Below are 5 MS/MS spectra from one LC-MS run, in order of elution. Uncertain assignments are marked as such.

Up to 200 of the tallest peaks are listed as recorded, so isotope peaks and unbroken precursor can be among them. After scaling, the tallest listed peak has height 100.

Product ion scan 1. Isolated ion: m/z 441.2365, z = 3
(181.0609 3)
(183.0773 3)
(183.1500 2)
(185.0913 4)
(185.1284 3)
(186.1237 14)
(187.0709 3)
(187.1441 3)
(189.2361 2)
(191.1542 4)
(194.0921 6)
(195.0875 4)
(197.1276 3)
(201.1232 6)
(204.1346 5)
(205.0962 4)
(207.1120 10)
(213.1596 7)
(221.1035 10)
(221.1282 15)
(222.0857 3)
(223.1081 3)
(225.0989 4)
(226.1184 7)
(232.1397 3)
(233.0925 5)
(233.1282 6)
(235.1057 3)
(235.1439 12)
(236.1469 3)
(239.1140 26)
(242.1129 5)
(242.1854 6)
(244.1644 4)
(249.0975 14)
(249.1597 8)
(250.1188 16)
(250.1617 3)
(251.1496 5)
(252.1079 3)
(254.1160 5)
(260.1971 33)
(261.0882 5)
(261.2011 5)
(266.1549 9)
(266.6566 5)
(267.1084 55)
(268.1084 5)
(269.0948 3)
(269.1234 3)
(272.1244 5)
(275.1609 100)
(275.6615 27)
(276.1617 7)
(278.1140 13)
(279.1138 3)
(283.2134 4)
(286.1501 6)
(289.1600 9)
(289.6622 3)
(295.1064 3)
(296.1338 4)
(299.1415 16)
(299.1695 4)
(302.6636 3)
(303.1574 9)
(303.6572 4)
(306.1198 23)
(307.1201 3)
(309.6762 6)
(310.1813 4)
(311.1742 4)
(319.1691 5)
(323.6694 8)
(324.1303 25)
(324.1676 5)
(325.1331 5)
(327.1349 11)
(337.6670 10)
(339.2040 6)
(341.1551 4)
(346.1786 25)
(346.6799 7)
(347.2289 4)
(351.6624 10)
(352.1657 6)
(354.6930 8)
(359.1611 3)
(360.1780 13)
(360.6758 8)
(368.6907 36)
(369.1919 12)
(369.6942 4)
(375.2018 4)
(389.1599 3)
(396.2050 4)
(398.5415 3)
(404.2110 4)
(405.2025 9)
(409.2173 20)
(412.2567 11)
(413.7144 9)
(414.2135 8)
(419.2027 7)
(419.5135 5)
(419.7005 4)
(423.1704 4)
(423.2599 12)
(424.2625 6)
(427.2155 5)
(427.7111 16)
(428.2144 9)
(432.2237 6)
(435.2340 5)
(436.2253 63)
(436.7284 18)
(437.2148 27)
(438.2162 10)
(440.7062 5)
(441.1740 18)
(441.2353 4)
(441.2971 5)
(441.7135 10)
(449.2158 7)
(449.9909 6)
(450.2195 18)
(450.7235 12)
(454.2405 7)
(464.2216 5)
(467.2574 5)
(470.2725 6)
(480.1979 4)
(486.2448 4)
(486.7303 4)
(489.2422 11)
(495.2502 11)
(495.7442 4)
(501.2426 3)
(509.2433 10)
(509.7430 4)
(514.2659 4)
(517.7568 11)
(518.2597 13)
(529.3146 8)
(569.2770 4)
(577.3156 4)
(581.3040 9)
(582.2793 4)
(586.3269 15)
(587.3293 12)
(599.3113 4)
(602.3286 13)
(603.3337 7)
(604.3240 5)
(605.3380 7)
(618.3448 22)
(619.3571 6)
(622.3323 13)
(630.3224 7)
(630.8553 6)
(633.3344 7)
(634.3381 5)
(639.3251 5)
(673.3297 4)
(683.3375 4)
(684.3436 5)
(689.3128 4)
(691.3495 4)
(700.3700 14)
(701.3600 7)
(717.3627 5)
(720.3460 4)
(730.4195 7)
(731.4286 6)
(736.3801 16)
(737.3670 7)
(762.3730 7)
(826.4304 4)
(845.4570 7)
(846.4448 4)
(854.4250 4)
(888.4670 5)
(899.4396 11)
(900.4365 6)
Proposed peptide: HEGLK(+57.02)NYYLK
Confidence in the match: 90%
Modifications: carbamidomethylation on K5
Monoisotopic mass: 1320.6826 Da
Neutral mass: 1320.688 Da
Fragment matches:
239.1140	a2
242.1854	y2-H2O
249.0975	b2-H2O
260.1971	y2
261.2011	y2 isotope
267.1084	b2
296.1338	a3
302.6636	b5-H2O++
303.1574	b5-NH3++
303.6572	b5-NH3++ isotope
306.1198	b3-H2O
307.1201	b3-H2O isotope
324.1303	b3
325.1331	b3 isotope
360.1780	b6-NH3++
368.6907	b6++
369.1919	b6++ isotope
369.6942	b6++ 2nd isotope
409.2173	a4
419.2027	b4-H2O
423.2599	y3
424.2625	y3 isotope
435.2340	precursor-H2O+++
437.2148	b4
438.2162	b4 isotope
441.1740	internal NYY
441.2353	precursor+++
450.2195	b7++
450.7235	b7++ isotope
470.2725	internal GLK(+57.02)N
586.3269	y4
604.3240	b5-H2O
622.3323	b5
683.3375	y5-NH3
700.3700	y5
736.3801	b6
899.4396	b7
900.4365	b7 isotope

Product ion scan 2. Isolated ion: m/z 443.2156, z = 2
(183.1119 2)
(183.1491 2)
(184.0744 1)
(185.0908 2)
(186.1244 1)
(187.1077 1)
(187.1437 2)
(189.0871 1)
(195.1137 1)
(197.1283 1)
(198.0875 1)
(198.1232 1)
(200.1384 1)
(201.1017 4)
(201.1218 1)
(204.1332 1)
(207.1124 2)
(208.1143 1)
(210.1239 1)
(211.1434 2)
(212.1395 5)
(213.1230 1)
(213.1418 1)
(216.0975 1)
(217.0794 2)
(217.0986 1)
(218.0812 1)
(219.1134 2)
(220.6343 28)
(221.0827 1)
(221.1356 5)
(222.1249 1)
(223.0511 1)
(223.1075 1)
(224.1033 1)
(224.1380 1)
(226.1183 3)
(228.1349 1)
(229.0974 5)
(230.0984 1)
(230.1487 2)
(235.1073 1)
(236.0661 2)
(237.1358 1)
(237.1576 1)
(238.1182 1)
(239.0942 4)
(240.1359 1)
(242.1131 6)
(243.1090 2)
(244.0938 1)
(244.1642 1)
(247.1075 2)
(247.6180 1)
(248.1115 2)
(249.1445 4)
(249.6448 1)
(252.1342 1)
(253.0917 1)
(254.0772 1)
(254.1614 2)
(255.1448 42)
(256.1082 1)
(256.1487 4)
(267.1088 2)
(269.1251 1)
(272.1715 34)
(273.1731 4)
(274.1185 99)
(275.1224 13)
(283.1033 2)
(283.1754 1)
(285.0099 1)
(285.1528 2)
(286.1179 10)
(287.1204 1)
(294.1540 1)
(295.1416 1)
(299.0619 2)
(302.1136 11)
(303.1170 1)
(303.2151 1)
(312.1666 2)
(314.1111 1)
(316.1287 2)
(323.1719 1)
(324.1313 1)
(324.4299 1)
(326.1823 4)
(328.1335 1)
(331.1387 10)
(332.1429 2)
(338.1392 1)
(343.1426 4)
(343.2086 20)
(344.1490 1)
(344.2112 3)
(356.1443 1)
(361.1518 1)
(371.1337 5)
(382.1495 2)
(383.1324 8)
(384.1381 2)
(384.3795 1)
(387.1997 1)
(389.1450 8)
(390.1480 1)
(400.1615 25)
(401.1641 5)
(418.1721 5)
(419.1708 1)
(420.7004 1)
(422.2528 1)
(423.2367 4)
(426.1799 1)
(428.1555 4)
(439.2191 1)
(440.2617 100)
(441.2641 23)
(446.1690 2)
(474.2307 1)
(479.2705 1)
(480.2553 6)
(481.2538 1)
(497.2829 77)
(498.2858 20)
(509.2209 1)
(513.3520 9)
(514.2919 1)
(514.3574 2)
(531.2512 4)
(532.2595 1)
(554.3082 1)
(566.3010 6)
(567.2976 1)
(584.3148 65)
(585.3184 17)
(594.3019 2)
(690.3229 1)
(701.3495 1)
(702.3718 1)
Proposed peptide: D(-18.01)GFSGPAPR
Confidence in the match: 85%
Alternatives: another sequence or form [15%]
Modifications: dehydration on D1
Monoisotopic mass: 884.4141 Da
Neutral mass: 884.417 Da
Fragment matches:
207.1124	internal FS-CO
208.1143	internal FS-CO isotope
217.0986	internal FS-H2O
220.6343	y4++
221.1356	y4++ isotope
224.1033	internal SGP-H2O
226.1183	internal GPA
235.1073	internal FS
242.1131	internal SGP
249.1445	y5++
249.6448	y5++ isotope
254.1614	y2-H2O
255.1448	y2-NH3
256.1487	y2-NH3 isotope
272.1715	y2
273.1731	y2 isotope
274.1185	a3
275.1224	a3 isotope
302.1136	b3
303.1170	b3 isotope
323.1719	internal GPAP
326.1823	y3-NH3
343.2086	y3
344.2112	y3 isotope
361.1518	a4
371.1337	b4-H2O
389.1450	b4
390.1480	b4 isotope
418.1721	a5
422.2528	y4-H2O
423.2367	y4-NH3
428.1555	b5-H2O
440.2617	y4
441.2641	y4 isotope
446.1690	b5
480.2553	y5-NH3
497.2829	y5
498.2858	y5 isotope
566.3010	y6-H2O
584.3148	y6
585.3184	y6 isotope

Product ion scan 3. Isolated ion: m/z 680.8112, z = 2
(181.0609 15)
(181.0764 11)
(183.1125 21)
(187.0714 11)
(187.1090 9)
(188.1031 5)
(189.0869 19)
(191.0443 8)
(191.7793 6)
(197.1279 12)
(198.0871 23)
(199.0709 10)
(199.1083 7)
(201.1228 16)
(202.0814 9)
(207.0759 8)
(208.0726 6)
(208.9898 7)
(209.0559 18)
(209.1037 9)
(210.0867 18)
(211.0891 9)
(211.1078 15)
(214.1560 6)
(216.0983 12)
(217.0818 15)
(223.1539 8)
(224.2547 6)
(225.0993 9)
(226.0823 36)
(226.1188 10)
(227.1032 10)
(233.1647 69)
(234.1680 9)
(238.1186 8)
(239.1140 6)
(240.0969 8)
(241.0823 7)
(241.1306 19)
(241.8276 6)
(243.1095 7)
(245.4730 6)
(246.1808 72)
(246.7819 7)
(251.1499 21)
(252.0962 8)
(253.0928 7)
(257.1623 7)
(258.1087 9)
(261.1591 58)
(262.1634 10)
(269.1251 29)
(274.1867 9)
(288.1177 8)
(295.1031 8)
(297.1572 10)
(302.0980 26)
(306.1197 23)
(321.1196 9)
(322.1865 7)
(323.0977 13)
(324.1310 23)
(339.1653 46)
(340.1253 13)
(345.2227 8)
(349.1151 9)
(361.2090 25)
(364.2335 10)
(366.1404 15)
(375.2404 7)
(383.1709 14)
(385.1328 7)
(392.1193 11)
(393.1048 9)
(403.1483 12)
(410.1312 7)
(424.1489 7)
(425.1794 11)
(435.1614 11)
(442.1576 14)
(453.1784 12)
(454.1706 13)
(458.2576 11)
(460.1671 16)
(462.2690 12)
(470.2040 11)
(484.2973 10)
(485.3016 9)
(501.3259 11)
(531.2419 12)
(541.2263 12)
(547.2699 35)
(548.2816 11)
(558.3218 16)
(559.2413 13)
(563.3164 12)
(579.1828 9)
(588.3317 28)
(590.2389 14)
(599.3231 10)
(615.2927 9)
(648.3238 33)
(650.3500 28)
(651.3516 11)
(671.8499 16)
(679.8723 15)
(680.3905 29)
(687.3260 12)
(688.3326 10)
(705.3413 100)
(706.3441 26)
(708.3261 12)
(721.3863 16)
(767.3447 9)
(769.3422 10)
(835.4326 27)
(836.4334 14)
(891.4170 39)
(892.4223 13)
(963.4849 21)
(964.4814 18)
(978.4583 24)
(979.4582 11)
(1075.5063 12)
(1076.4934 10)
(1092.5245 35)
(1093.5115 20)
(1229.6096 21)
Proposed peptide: (+26.02)-NQNSWGTGEDVK
Confidence in the match: 90%
Modifications: an acetaldehyde adduct on the N-terminus
Monoisotopic mass: 1359.6055 Da
Source protein: Lamin-B1 (LMNB1, P20700)
Species: Homo sapiens
Neutral mass: 1359.608 Da
Fragment matches:
198.0871	internal GTG-H2O
216.0983	internal GTG
241.1306	a2
246.1808	y2
252.0962	b2-NH3
269.1251	b2
288.1177	internal TGE
302.0980	internal GED
361.2090	y3
366.1404	b3-NH3
383.1709	b3
403.1483	internal TGED
453.1784	b4-NH3
470.2040	b4
547.2699	y5
648.3238	y6
687.3260	y7-H2O
688.3326	y7-H2O isotope
705.3413	y7
706.3441	y7 isotope
891.4170	y8
892.4223	y8 isotope
978.4583	y9
979.4582	y9 isotope

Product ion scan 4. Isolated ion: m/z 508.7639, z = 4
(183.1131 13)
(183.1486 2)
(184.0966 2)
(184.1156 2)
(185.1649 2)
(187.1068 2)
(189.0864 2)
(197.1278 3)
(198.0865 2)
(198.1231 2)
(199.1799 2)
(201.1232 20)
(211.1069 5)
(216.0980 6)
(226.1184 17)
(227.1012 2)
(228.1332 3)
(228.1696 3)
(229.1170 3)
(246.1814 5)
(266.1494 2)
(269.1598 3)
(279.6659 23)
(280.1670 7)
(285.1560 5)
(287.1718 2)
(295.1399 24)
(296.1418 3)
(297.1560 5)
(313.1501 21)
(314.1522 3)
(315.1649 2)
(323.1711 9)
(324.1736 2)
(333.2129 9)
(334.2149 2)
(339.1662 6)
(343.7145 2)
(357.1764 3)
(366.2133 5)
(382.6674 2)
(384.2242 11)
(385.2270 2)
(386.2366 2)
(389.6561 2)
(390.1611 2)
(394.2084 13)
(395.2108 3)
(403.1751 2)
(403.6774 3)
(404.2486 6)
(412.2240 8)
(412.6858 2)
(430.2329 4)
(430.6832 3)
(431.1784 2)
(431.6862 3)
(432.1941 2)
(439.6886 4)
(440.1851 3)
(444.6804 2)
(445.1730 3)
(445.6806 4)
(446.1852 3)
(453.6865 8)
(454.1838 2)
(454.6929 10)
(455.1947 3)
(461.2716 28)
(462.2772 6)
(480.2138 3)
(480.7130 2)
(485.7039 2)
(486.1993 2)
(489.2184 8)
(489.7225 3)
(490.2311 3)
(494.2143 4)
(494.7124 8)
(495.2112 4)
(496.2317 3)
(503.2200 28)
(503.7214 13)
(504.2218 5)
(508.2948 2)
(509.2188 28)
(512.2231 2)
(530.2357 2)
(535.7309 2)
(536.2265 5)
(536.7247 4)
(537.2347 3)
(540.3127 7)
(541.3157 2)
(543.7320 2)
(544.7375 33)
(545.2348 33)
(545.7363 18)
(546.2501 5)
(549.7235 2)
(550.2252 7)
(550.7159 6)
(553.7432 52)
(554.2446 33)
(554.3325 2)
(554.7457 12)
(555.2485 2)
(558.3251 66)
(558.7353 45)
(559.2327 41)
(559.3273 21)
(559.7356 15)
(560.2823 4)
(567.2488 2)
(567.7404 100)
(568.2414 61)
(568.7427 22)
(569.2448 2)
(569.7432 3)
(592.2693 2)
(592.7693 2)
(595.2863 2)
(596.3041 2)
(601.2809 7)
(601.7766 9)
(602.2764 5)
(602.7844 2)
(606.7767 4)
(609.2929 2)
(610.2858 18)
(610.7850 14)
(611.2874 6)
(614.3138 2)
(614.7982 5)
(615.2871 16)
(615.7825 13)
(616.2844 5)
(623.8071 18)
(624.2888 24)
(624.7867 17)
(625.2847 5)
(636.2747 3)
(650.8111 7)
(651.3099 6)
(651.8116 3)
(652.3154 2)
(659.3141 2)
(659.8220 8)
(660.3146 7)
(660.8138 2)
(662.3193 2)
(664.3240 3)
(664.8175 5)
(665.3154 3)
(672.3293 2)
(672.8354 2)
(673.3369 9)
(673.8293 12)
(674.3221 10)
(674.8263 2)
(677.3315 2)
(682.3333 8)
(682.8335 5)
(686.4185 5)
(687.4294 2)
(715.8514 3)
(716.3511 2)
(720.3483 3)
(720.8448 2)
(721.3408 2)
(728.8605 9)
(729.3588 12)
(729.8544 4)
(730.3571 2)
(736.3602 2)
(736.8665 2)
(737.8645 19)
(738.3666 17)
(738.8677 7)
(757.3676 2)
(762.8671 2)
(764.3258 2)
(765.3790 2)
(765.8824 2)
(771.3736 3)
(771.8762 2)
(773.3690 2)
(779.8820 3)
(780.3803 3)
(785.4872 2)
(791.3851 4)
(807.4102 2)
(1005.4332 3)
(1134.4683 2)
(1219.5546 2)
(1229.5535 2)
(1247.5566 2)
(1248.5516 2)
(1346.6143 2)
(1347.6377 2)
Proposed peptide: unassigned
Neutral mass: 2031.026 Da

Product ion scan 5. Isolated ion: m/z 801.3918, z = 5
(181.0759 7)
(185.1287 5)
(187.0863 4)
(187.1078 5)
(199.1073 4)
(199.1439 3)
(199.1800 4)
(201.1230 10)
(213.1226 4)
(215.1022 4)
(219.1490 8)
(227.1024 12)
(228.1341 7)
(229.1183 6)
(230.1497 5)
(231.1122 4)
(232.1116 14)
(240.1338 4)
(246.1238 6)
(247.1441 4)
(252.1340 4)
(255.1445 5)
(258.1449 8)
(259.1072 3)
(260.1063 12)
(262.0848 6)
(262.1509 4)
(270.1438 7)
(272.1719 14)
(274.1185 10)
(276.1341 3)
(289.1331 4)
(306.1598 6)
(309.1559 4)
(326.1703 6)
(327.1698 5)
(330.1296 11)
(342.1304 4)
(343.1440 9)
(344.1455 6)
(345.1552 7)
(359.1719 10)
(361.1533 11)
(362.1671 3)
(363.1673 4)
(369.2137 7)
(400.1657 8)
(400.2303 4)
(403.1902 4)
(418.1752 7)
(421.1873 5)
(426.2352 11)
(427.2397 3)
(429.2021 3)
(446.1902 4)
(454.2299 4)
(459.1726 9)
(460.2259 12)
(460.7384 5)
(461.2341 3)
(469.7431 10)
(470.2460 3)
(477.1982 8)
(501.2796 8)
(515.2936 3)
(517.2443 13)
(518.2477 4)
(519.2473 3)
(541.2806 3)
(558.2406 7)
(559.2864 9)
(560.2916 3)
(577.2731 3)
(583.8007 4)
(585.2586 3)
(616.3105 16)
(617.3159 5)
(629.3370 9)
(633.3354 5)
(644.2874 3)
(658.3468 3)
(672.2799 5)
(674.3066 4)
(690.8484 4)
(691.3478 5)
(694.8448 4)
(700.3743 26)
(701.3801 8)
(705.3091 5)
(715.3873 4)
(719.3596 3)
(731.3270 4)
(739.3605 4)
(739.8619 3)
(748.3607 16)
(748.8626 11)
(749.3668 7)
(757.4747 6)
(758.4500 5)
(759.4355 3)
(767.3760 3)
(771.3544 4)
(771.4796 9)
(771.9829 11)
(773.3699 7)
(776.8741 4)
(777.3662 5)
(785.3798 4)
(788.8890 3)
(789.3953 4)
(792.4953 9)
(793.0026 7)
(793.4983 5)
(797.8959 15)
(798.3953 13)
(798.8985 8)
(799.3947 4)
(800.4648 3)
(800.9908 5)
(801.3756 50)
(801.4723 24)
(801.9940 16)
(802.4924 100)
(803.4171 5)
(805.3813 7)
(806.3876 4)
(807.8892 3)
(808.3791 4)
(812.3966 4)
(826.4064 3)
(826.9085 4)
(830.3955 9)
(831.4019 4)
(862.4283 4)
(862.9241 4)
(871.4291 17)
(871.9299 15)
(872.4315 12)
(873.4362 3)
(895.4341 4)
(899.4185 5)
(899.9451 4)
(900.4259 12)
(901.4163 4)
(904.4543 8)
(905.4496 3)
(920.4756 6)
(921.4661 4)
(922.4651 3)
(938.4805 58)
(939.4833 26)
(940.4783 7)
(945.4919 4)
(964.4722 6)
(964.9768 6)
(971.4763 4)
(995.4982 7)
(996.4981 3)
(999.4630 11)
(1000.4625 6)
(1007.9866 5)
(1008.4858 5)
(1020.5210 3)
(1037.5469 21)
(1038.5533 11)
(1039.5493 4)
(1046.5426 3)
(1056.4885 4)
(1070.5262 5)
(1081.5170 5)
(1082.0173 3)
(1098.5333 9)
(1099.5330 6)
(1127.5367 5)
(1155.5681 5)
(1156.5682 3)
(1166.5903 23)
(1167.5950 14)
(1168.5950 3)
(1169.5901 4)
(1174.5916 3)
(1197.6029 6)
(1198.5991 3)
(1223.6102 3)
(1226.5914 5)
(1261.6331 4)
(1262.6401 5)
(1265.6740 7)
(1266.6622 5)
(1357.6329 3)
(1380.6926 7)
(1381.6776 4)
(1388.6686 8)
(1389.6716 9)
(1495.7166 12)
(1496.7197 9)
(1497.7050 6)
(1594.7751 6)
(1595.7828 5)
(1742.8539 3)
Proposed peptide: (+57.02)-VTC(+57.02)VVVDISKDDPEVQFSWFVDDVEVHTAQTQPR
Confidence in the match: 70%
Alternatives: another sequence or form [30%]
Neutral mass: 4001.923 Da
Fragment matches:
187.1078	internal VD-CO
199.1073	internal PE-CO
199.1439	internal VV
201.1230	internal IS
215.1022	internal VD
219.1490	internal FV-CO
227.1024	internal PE
228.1341	internal VQ
229.1183	internal DI
230.1497	a2
232.1116	internal C(+57.02)V-CO
240.1338	b2-H2O
246.1238	internal SW-CO
247.1441	internal FV
255.1445	y2-NH3
258.1449	b2
260.1063	internal C(+57.02)V
262.0848	internal TC(+57.02)
272.1719	y2
274.1185	internal SW
276.1341	internal QF
326.1703	internal PEV
330.1296	internal VDD
342.1304	internal DPE
343.1440	internal TC(+57.02)V-H2O
344.1455	internal DVE
345.1552	internal QFS-H2O
359.1719	internal C(+57.02)VV
361.1533	internal TC(+57.02)V
363.1673	internal QFS
400.1657	b3-H2O
400.2303	y3
418.1752	b3
421.1873	internal FSW
446.1902	internal SKDD
454.2299	internal PEVQ
459.1726	internal DDVE
460.2259	internal TC(+57.02)VV
460.7384	y8-H2O++
469.7431	y8++
470.2460	y8++ isotope
477.1982	internal FVDD
501.2796	y4
517.2443	b4
518.2477	b4 isotope
583.8007	y10++
616.3105	b5
617.3159	b5 isotope
629.3370	y5
633.3354	y11++
690.8484	y12++
691.3478	y12++ isotope
694.8448	b12++
700.3743	y6
701.3801	y6 isotope
715.3873	b6
739.3605	y13-H2O++
739.8619	y13-H2O++ isotope
748.3607	y13++
748.8626	y13++ isotope
749.3668	y13++ 2nd isotope
788.8890	y14-H2O++
789.3953	y14-H2O++ isotope
797.8959	y14++
798.3953	y14++ isotope
798.8985	y14++ 2nd isotope
799.3947	y14++ 3rd isotope
807.8892	b14++
812.3966	b7-H2O
862.4283	y15-H2O++
862.9241	y15-H2O++ isotope
871.4291	y15++
871.9299	y15++ isotope
872.4315	y15++ 2nd isotope
920.4756	y8-H2O
938.4805	y8
939.4833	y8 isotope
940.4783	y8 2nd isotope
964.4722	y16++
964.9768	y16++ isotope
999.4630	y17-NH3++
1007.9866	y17++
1008.4858	y17++ isotope
1020.5210	y9-NH3
1037.5469	y9
1038.5533	y9 isotope
1039.5493	y9 2nd isotope
1081.5170	y18++
1082.0173	y18++ isotope
1166.5903	y10
1167.5950	y10 isotope
1168.5950	y10 2nd isotope
1169.5901	y10 3rd isotope
1265.6740	y11
1380.6926	y12
1388.6686	b12
1389.6716	b12 isotope
1495.7166	y13
1496.7197	y13 isotope
1594.7751	y14
1595.7828	y14 isotope

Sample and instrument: Enzyme used for proteolysis: trypsin. Fragmentation was carried out by HCD, with Q Exactive as the instrument.